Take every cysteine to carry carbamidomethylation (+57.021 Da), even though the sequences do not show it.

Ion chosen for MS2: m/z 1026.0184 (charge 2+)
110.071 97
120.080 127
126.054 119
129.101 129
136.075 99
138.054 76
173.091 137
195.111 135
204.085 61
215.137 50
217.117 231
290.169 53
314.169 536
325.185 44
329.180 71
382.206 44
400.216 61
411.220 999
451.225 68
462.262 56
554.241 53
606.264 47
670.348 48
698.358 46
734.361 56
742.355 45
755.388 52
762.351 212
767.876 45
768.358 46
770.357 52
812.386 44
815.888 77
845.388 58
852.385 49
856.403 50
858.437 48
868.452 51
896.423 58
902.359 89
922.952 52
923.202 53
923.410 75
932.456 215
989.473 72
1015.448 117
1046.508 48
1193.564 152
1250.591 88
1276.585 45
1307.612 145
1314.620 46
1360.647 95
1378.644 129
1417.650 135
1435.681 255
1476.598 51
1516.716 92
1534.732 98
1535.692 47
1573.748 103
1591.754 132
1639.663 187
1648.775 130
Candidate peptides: {"RGSM[Oxidation]GTGVGLGGFGGAGVGGITAV": "99%"}
Modifications: oxidation on M4; Formula: C86H143N27O29S; Theoretical neutral mass: 2050.0266 Da; Mass error: -2.1 ppm; Explained intensity: 35%; From protein: Keratin, type II cytoskeletal 8 (Krt8, P11679); Residues: 49-72; Taxon: Mus musculus
Ion assignments:
110.071 97 ?
120.080 127 imm F
126.054 119 ?
129.101 129 ?
136.075 99 ?
138.054 76 ?
173.091 137 ?
195.111 135 ?
204.085 61 ?
215.137 50 ?
217.117 231 ?
290.169 53 y3
314.169 536 ?
325.185 44 ?
329.180 71 int. GGIT
382.206 44 ?
400.216 61 ?
411.220 999 ?
451.225 68 ?
462.262 56 ?
554.241 53 ?
606.264 47 b6
670.348 48 ?
698.358 46 b8-CH4SO
734.361 56 a8
742.355 45 ?
755.388 52 ?
762.351 212 b8
767.876 45 b18 2+
768.358 46 ?
770.357 52 ?
812.386 44 ?
815.888 77 b20-H2O 2+
845.388 58 ?
852.385 49 ?
856.403 50 ?
858.437 48 ?
868.452 51 b10-CH4SO
896.423 58 ?
902.359 89 ?
922.952 52 b22-H2O 2+
923.202 53 ?
923.410 75 ?
932.456 215 b10
989.473 72 b11
1015.448 117 ?
1046.508 48 b12
1193.564 152 b13
1250.591 88 b14
1276.585 45 ?
1307.612 145 b15
1314.620 46 ?
1360.647 95 b16-H2O
1378.644 129 b16
1417.650 135 b17-H2O
1435.681 255 ?
1476.598 51 ?
1516.716 92 b18-H2O
1534.732 98 b18
1535.692 47 ?
1573.748 103 b19-H2O
1591.754 132 b19
1639.663 187 ?
1648.775 130 b20

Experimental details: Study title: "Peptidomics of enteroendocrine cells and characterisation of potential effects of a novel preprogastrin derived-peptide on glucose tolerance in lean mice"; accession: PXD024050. The origin of the sample is Mus musculus. FACS-sorted cells or tissue homogenised in 6 M guanidine HCl, 80% acetonitrile precipitation, HLB µElution SPE, reduction and alkylation; nano-flow LC-MS/MS on Q Exactive Plus, data-dependent acquisition, PEAKS identification. A protease was not used on the sample before the peptides were measured.